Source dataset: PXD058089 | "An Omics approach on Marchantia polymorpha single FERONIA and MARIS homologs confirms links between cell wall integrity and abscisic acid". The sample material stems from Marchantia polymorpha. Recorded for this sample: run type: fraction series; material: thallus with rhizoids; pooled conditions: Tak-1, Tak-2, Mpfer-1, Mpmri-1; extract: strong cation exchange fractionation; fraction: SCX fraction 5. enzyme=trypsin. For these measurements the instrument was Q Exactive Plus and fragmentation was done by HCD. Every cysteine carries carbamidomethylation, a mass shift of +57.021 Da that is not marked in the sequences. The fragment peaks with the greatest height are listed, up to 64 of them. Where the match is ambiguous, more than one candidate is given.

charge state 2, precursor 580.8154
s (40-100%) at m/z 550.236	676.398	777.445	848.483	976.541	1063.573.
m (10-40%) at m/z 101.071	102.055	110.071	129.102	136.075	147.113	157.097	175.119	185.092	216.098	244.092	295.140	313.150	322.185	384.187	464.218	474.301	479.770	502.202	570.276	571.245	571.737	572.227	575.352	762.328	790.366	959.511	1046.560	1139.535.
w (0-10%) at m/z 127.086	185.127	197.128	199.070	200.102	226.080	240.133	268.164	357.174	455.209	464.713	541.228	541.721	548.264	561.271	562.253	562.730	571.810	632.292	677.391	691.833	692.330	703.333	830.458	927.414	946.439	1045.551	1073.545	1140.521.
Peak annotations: 175.119 [y1] | 474.301 [y4] | 575.352 [y5] | 676.398 [y6] | 777.445 [y7] | 848.483 [y8] | 976.541 [y9] | 1063.573 [y10] | 185.092 [b2] | 313.150 [b3] | 384.187 [b4] | 959.511 [y9-NH3] | 479.770 [y9-H2O++] | 295.140 [b3-H2O] | 157.097 [a2] | 571.810 [parent-H2O++] | 200.102 [QA internal] | 216.098 [SQ internal] | 101.071 [immonium Q]
Top hit: PSQATTTSLVR
Assignment confidence: 0.99
Next best: none in contention
Mods: none | Chemical formula: C48H85N15O18 | Monoisotopic mass: 1159.6197 Da | Precursor error: -3.0 ppm | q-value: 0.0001 | From protein: Acyl-CoA dehydrogenase family member 11 (AXG93_1543s1150, A0A176VXF5) | Residues: 2-12 | Precursor neutral mass: 1159.616 Da | Order not shown by the fragments: S8-V10